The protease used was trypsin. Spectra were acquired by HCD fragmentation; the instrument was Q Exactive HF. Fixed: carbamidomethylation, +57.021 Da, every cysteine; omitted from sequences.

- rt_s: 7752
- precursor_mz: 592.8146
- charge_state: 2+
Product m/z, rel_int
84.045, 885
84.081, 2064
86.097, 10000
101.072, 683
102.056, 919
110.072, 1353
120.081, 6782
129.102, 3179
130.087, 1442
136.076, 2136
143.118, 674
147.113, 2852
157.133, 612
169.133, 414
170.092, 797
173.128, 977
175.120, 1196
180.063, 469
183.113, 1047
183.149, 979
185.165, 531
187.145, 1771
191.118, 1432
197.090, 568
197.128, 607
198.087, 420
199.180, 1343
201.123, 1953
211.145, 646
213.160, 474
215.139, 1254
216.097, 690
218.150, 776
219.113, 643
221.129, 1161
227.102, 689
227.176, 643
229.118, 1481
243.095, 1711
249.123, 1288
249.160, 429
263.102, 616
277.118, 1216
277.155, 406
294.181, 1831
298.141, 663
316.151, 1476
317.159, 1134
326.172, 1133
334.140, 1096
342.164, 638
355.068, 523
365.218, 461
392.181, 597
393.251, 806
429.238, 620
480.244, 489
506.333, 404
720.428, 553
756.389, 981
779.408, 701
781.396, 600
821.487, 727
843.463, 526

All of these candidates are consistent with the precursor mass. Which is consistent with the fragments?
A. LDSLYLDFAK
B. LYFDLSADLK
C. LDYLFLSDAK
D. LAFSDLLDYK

Candidate A: LDSLYLDFAK. How many b and y ions does each candidate match? 8 for A, 2 for B, 4 for C and 1 for D.

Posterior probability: 99%
Peaks accounted for:
m/z 147.11: y1
m/z 218.15: y2
m/z 365.22: y3
m/z 480.24: y4
m/z 756.39: y6
m/z 229.12: b2
m/z 316.15: b3
m/z 429.24: b4
m/z 129.10: y1-H2O
m/z 130.09: y1-NH3
m/z 298.14: b3-H2O
m/z 201.12: a2
m/z 191.12: int FA-CO
m/z 219.11: int FA
m/z 249.16: int LY-CO
m/z 263.10: int DF
m/z 277.16: int LY
m/z 334.14: int DFA
m/z 392.18: int YLD
m/z 84.08: imm. K-NH3
m/z 86.10: imm. L/I
m/z 120.08: imm. F
m/z 136.08: imm. Y